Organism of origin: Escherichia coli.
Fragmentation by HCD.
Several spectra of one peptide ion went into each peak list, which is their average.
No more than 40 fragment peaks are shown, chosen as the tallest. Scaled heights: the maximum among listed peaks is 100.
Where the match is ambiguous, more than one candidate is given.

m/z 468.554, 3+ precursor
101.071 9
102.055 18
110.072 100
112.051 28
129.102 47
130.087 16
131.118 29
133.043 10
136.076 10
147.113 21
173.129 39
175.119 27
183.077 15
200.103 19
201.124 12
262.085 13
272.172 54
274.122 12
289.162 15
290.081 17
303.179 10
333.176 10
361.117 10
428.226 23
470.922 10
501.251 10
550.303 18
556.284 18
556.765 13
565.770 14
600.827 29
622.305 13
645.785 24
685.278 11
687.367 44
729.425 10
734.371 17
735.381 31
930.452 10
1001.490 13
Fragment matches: y1 +K = 147.113 | y3 +AD = 333.176 | y6 +PEK = 687.367 | y8 +NE = 930.452 | y9 +A = 1001.490 | y9++ = 501.251 | y10++ +E = 565.770 | y11++ +C[Carbamidomethyl] = 645.785 | b2 +LC[Carbamidomethyl] = 274.122 | y1-H2O = 129.102 | y1-NH3 = 130.087 | y10-H2O++ = 556.765 | internal-C[Carbamidomethyl]EA = 361.117 | imm. E = 102.055 | imm. C(cam) = 133.043
Candidates, best first: {"LC[Carbamidomethyl]EANEPEKADK": 0.99}
Chemical formula: C57H94N16O23S
Protein's organism: Escherichia coli